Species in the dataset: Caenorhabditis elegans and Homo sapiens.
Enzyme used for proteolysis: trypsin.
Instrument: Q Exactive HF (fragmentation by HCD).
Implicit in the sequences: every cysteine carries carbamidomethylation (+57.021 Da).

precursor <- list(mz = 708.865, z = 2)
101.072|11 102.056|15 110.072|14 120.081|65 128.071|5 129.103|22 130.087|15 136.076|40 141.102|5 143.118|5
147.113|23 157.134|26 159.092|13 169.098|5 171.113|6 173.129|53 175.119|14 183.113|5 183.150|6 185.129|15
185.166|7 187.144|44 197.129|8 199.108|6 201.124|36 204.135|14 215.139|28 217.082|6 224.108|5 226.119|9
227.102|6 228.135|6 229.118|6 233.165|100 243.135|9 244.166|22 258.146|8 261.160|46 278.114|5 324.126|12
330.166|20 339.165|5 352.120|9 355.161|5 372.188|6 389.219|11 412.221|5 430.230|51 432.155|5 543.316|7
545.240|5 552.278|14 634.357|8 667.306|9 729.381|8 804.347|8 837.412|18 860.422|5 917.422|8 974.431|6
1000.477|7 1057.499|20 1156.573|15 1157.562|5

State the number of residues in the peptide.
Residues: 12.

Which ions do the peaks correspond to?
{"y1 +K": 147.113, "y3 +NQ": 389.219, "y4 +Y": 552.278, "y5 +D": 667.306, "y7 +GL": 837.412, "y8 +Y": 1000.477, "y9 +G": 1057.499, "y10 +V": 1156.573, "b2 +FI": 261.160, "y1-H2O": 129.103, "y1-NH3": 130.087, "y2-NH3": 258.146, "y3-NH3": 372.188, "a2": 233.165, "GYG internal": 278.114, "immonium Q": 101.072, "immonium F": 120.081, "immonium Y": 136.076}

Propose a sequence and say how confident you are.
1) FIVGYGLDYNQK	99%

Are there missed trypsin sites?
Missed sites: 0.

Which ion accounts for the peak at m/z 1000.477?
At m/z 1000.477 the ion is y8, which denotes the last 8 residues (YGLDYNQK), charge 1+.

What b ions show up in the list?
b2.

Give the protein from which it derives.
Hypoxanthine phosphoribosyltransferase (hprt-1, Q9NF11, Caenorhabditis elegans), residues 182 to 193.